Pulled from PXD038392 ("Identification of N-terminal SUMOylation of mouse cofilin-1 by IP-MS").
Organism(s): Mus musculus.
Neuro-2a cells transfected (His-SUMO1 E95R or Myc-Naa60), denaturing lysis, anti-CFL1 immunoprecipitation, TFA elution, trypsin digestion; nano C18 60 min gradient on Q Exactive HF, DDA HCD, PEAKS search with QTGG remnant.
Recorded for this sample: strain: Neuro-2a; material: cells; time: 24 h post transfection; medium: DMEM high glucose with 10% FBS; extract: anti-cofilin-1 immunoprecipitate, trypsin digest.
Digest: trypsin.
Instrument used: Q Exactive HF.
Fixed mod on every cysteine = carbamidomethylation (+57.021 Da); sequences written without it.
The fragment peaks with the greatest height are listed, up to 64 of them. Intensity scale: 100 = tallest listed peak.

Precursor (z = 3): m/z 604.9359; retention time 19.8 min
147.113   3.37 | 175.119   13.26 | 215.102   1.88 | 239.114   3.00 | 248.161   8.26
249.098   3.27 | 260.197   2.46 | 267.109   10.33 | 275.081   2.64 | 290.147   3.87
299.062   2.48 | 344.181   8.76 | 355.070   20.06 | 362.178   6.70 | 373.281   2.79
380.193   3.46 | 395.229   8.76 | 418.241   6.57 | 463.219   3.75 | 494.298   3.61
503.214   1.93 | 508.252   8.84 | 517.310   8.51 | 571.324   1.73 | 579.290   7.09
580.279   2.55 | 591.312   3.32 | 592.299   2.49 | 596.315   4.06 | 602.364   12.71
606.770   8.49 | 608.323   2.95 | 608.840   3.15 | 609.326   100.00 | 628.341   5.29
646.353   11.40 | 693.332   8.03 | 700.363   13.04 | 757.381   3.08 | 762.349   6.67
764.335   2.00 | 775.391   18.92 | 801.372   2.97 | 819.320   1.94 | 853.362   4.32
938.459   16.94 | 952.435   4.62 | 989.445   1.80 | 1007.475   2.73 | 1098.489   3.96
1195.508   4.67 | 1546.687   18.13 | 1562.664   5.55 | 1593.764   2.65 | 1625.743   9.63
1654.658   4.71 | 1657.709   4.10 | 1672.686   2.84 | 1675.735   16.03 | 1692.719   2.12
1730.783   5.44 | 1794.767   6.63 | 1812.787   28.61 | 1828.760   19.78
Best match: HELQANCYEEVKDR plus a sodium ion in place of a proton (+21.982 Da), site not determined [0.90]
Protein: Cofilin-1 (Cfl1, P18760)
Protein positions: 133-146
Ion assignments:
* 175.119 = y1
* 239.114 = a2
* 249.098 = b2-H2O
* 267.109 = b2
* 290.147 = y2
* 380.193 = b3
* 418.241 = y3
* 508.252 = b4
* 517.310 = y4
* 579.290 = b5
* 628.341 = y5-H2O
* 646.353 = y5
* 693.332 = b6
* 853.362 = b7
* 1546.687 = y12
* 1675.735 = y13
* 1812.787 = parent